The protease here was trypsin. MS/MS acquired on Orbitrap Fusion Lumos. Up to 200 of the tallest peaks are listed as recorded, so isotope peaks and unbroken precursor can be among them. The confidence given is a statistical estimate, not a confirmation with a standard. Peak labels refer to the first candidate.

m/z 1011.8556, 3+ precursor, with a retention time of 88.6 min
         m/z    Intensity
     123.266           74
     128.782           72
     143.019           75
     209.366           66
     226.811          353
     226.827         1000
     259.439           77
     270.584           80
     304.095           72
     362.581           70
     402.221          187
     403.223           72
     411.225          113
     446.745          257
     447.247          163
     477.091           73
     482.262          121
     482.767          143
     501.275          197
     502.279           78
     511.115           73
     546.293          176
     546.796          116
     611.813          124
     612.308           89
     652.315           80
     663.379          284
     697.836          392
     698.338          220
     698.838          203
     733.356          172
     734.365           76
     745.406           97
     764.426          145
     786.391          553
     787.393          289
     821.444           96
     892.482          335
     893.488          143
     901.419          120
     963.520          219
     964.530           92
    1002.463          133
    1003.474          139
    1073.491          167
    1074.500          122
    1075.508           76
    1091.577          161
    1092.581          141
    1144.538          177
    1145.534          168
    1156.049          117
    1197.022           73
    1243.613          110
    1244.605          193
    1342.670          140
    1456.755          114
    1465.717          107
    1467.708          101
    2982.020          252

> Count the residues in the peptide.
It has 27 residues.

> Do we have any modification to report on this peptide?
Yes, modified as follows: a TMTpro tag on the N-terminus.

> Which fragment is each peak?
[(501.28, "y4"), (786.39, "y7"), (901.42, "y8"), (1002.46, "y9"), (1073.49, "y10"), (1144.54, "y11"), (1243.61, "y12"), (1342.67, "y13"), (663.38, "b3"), (764.43, "b4"), (821.44, "b5"), (892.48, "b6"), (963.52, "b7"), (1091.58, "b8"), (1465.72, "b12"), (304.10, "int. MDG"), (502.28, "y4 13C"), (787.39, "y7 13C"), (893.49, "b6 13C"), (964.53, "b7 13C"), (1003.47, "y9 13C"), (1074.50, "y10 13C"), (1075.51, "y10 13C2"), (1092.58, "b8 13C"), (1145.53, "y11 13C")]

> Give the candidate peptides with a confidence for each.
1) [+304.2071]-NMITGAAQMDGAILVVAATDGPMPQTR	0.99